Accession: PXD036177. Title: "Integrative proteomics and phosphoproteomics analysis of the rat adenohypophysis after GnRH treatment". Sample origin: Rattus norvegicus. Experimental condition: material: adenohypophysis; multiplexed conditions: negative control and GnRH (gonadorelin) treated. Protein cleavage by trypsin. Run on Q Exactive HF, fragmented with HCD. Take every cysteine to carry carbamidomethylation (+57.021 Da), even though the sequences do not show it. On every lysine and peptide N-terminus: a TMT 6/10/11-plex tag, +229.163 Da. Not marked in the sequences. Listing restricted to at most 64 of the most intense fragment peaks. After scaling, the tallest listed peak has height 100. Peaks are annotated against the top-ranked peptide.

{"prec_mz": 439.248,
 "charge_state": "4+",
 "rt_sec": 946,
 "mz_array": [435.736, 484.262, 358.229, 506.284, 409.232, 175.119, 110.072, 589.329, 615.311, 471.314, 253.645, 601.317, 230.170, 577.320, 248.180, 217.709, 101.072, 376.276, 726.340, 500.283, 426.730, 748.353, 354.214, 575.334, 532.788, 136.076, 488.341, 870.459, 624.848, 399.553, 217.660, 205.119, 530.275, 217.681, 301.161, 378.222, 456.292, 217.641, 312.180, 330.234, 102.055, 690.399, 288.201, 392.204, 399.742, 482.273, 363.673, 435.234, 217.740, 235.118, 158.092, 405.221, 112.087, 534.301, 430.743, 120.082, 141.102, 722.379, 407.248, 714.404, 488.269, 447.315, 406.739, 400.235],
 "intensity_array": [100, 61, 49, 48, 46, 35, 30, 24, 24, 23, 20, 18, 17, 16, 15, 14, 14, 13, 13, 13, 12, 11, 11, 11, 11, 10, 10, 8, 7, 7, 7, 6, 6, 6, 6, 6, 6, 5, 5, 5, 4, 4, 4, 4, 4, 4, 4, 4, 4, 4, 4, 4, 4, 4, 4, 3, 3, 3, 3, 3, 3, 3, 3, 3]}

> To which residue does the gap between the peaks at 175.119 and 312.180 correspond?
The gap amounts to 137.061; the matching residue is histidine (H) at residue mass 137.059.

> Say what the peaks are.
175.119 (y1 +R), 312.180 (y2 +H), 409.232 (y3 +P), 205.119 (y3++), 506.284 (y4 +P), 253.645 (y4++), 577.320 (y5 +A), 690.399 (y6 +L), 378.222 (b5++), 870.459 (b6 +D), 435.736 (b6++), 484.262 (b7++ +P), 532.788 (b8++ +P), 589.329 (b9++ +L), 624.848 (b10++ +A), 158.092 (y1-NH3), 392.204 (y3-NH3), 488.269 (y4-H2O), 426.730 (b6-H2O++), 235.118 (int(PH)), 101.072 (imm(Q)), 110.072 (imm(H)), 112.087 (imm(R-NH3)), 230.170 (intact tag)

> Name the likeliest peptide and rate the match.
- GRPSQDPPLAPPHR: 0.99

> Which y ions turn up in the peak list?
y1, y2, y3, y4, y5 and y6.

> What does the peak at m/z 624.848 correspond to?
Identity of m/z 624.848: b10++ - the first 10 residues (GRPSQDPPLA), charge 2+.